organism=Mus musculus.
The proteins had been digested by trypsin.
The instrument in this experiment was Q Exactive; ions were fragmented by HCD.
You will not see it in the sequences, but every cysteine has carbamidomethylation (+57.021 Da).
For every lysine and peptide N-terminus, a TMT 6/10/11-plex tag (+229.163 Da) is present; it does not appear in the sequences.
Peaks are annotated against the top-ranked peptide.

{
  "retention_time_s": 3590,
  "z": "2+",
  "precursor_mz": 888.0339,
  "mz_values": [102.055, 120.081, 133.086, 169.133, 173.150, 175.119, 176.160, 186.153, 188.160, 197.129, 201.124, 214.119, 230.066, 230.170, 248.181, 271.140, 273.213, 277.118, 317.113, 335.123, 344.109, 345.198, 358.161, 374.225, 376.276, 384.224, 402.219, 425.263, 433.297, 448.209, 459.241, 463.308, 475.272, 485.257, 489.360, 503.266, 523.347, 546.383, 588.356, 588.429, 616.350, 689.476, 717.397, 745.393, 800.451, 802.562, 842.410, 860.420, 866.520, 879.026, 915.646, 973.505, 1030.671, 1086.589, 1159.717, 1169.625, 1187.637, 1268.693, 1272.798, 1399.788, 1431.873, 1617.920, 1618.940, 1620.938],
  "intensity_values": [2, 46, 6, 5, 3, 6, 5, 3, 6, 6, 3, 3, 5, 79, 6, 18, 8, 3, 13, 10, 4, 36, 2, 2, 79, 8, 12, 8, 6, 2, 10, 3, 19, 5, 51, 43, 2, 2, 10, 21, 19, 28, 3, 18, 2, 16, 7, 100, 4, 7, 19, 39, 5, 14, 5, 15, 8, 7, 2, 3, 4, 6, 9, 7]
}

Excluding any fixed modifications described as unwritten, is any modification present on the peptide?
No, there is none to report.

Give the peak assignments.
376.276: y1 +K
489.360: y2 +L
588.429: y3 +V
689.476: y4 +T
802.562: y5 +I
915.646: y6 +I
1030.671: y7 +D
1159.717: y8 +E
1272.798: y9 +I
345.198: b1 +D
402.219: b2 +G
503.266: b3 +T
616.350: b4 +I
745.393: b5 +E
860.420: b6 +D
973.505: b7 +I
1086.589: b8 +I
1187.637: b9 +T
1399.788: b11 +VL
485.257: b3-H2O
842.410: b6-H2O
1169.625: b9-H2O
1268.693: b10-H2O
374.225: a2
475.272: a3
588.356: a4
717.397: a5
879.026: precursor-H2O++
201.124: internal TV
358.161: internal IED
102.055: imm. E
230.170: tag ion

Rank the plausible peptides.
DGTIEDIITVLK
ID confidence: 0.99
Alternatives: -